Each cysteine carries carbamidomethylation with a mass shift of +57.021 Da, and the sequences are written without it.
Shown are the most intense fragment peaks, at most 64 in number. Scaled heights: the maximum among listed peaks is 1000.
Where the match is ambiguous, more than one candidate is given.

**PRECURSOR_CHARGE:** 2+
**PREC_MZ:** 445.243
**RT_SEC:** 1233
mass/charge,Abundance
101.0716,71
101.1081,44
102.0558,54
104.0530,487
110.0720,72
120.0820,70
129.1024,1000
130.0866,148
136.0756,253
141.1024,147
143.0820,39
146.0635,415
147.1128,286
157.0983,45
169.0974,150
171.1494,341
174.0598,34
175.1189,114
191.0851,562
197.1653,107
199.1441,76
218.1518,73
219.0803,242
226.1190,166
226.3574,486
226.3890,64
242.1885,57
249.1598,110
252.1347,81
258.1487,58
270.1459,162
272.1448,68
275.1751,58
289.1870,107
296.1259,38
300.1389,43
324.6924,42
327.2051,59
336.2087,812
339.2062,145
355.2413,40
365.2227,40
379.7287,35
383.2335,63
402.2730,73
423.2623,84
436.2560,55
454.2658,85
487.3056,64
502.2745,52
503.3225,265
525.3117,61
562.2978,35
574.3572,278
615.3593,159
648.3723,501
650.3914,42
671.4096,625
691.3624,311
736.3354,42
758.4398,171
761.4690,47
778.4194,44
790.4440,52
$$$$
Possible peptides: {"MSPATIAAK": 0.99}
Modifications: none; Molecular formula: C38H68N10O12S; Monoisotopic mass: 888.4739 Da; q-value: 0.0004; Protein match: Protein MTSS 2 (MTSS2, Q765P7); Position in protein: 427-435; Stretches of unproven order: none
Peak assignments:
imm K: 101.1081
imm M: 104.0530
y1-H2O: 129.1024
y1-NH3: 130.0866
y1: 147.1128
a2: 191.0851
y2: 218.1518
b2: 219.0803
int(PAT-H2O): 252.1347
int(PAT): 270.1459
y3: 289.1870
y7-H2O^2+: 327.2051
y7^2+: 336.2087
y8^2+: 379.7287
y4: 402.2730
int(PATIA): 454.2658
y5: 503.3225
y6: 574.3572
y7: 671.4096
y8: 758.4398

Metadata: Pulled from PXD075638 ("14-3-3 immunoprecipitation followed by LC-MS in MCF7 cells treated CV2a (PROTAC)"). In terms of species, the sample is from Homo sapiens. Sample conditions: strain: MCF7; material: cells; extract: pan-14-3-3 immunoprecipitation. The protease used was trypsin. Peptides were fragmented with HCD and the spectra were recorded on Orbitrap Exploris 480.